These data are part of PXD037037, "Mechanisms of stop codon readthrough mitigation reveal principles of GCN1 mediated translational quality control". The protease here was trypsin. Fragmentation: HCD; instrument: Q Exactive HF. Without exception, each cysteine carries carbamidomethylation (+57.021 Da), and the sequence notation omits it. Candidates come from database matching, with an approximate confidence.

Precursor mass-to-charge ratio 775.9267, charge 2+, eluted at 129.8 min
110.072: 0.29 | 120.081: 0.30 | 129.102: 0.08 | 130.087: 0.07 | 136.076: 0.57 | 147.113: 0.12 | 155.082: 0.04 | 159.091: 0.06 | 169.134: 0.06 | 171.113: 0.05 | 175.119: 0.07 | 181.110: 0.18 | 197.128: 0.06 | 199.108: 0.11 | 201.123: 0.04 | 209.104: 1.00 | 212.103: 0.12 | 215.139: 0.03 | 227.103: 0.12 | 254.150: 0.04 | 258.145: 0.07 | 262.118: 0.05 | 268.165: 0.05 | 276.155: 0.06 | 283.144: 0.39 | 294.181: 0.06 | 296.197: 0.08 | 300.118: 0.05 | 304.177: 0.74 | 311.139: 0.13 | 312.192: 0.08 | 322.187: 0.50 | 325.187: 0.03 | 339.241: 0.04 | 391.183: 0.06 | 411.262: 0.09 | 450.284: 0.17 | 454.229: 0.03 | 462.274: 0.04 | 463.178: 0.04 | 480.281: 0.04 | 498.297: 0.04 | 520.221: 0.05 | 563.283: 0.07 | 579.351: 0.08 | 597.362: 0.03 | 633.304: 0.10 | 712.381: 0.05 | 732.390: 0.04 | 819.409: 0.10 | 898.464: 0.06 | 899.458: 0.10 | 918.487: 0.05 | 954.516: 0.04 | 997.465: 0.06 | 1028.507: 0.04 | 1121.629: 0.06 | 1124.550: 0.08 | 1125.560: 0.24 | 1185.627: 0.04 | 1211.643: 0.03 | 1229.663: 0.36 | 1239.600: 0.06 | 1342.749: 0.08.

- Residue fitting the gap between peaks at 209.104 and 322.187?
  Here the gap is 113.083, a match for leucine or isoleucine (L/I) with its residue mass of 113.084.

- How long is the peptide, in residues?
  Length: 14 residues.

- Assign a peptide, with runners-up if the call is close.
  HAIPTLVSVLEDEK
P(correct): 0.99

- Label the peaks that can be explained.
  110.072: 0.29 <H immonium> | 120.081: 0.30 <none> | 129.102: 0.08 <y1-H2O> | 130.087: 0.07 <y1-NH3> | 136.076: 0.57 <none> | 147.113: 0.12 <y1> | 155.082: 0.04 <none> | 159.091: 0.06 <none> | 169.134: 0.06 <none> | 171.113: 0.05 <int. PT-CO> | 175.119: 0.07 <none> | 181.110: 0.18 <a2> | 197.128: 0.06 <int. TL-H2O> | 199.108: 0.11 <int. PT> | 201.123: 0.04 <none> | 209.104: 1.00 <b2> | 212.103: 0.12 <none> | 215.139: 0.03 <int. TL> | 227.103: 0.12 <none> | 254.150: 0.04 <none> | 258.145: 0.07 <y2-H2O> | 262.118: 0.05 <none> | 268.165: 0.05 <none> | 276.155: 0.06 <y2> | 283.144: 0.39 <none> | 294.181: 0.06 <int. IPT-H2O> | 296.197: 0.08 <none> | 300.118: 0.05 <none> | 304.177: 0.74 <b3-H2O> | 311.139: 0.13 <none> | 312.192: 0.08 <int. IPT> | 322.187: 0.50 <b3> | 325.187: 0.03 <none> | 339.241: 0.04 <none> | 391.183: 0.06 <y3> | 411.262: 0.09 <int. PTLV> | 450.284: 0.17 <none> | 454.229: 0.03 <none> | 462.274: 0.04 <none> | 463.178: 0.04 <none> | 480.281: 0.04 <none> | 498.297: 0.04 <none> | 520.221: 0.05 <y4> | 563.283: 0.07 <none> | 579.351: 0.08 <none> | 597.362: 0.03 <int. PTLVSV> | 633.304: 0.10 <y5> | 712.381: 0.05 <none> | 732.390: 0.04 <none> | 819.409: 0.10 <y7> | 898.464: 0.06 <none> | 899.458: 0.10 <none> | 918.487: 0.05 <y8> | 954.516: 0.04 <none> | 997.465: 0.06 <none> | 1028.507: 0.04 <none> | 1121.629: 0.06 <none> | 1124.550: 0.08 <none> | 1125.560: 0.24 <none> | 1185.627: 0.04 <none> | 1211.643: 0.03 <y11-H2O> | 1229.663: 0.36 <y11> | 1239.600: 0.06 <none> | 1342.749: 0.08 <y12>.
Probably co-isolated: YFNPEWFDFRK, 2+, precursor 774.87. Ions: b2 311.14, y3 450.28, y5 712.38, y6 898.46, y8 1124.55